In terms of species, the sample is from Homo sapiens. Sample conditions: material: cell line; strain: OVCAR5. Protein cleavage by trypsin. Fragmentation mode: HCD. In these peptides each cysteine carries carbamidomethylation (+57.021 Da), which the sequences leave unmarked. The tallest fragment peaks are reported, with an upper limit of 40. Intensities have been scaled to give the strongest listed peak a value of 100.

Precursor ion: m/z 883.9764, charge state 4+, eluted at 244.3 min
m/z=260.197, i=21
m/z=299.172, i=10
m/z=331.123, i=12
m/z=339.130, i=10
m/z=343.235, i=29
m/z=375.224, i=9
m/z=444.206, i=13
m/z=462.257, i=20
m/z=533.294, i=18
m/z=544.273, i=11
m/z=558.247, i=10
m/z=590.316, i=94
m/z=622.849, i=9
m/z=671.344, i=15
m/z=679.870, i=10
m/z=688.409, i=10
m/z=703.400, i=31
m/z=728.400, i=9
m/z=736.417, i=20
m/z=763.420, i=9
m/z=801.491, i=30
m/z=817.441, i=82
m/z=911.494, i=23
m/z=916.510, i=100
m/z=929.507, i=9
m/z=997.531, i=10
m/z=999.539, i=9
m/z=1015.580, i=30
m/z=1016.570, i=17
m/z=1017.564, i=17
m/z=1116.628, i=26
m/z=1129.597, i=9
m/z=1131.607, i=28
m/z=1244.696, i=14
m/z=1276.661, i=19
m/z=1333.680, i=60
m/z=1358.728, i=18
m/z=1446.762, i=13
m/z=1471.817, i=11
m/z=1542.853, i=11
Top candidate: KLTPFTISENLNLALNSASAIGCTVVNIGASDLK at M+1 [85%]
Molecular formula: C154H259N41O51S; Calculated mass: 3530.8654 Da; Backbone bonds with an ion: 22 of 33; Protein match: Plastin-1 (PLS1, Q14651); Organism: Homo sapiens; Order taken from the database: K1-T3, P4-T6, S8-E9, L15-A20, L33-K34
Identified fragments: y9 916.510, y6 590.316, y8 817.441, y13 1333.680, y7 703.400, y10 1015.580, b7 801.491, b3 343.235, b10 1131.607, y11 1116.628, y2 260.197, y4 462.257, b13++ 736.417, y12 1276.661, y5 533.294, b12 1358.728, b9 1017.564, b11 1244.696, int(ISEN) 444.206, y14 1446.762, int(SEN) 331.123, b14 1542.853, b13 1471.817, b6 688.409, int(NLA) 299.172, b12++ 679.870, b11++ 622.849, y3 375.224, b14-NH3++ 763.420